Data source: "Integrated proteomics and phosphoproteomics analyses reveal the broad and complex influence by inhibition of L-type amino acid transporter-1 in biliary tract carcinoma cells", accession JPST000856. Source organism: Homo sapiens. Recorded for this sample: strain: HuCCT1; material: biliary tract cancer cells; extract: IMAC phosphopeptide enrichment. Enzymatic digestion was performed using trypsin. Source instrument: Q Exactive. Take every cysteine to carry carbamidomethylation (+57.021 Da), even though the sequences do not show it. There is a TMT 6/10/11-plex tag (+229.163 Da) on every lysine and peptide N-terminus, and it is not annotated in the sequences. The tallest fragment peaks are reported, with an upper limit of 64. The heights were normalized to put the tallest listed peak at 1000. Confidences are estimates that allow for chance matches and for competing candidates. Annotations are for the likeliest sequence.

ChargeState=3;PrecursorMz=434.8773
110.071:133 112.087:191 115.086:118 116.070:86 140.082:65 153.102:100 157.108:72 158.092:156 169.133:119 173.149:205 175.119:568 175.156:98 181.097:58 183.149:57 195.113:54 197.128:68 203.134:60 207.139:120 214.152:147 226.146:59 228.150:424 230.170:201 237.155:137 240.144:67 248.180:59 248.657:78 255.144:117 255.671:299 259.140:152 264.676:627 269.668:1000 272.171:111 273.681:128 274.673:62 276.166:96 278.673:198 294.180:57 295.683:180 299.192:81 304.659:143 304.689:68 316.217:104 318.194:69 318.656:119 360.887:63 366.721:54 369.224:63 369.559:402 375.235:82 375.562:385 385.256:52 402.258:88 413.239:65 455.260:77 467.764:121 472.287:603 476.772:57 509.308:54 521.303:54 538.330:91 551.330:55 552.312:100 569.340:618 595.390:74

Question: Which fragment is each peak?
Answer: 175.119 y1 +R; 276.166 y2 +T; 375.235 y3 +V; 472.287 y4 +P; 569.340 y5 +P; 157.108 y1-H2O; 158.092 y1-NH3; 259.140 y2-NH3; 455.260 y4-NH3; 551.330 y5-H2O; 552.312 y5-NH3; 228.150 b2-H3PO4++; 318.656 b3-H3PO4++; 294.180 int PPV; 112.087 R-NH3 immonium; 230.170 whole tag

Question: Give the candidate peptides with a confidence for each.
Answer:
- S(ph)RT(ph)PPVTR	99%

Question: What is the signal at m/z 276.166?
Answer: Ion y2 is the peak at m/z 276.166: the last 2 residues (TR), charge 1+.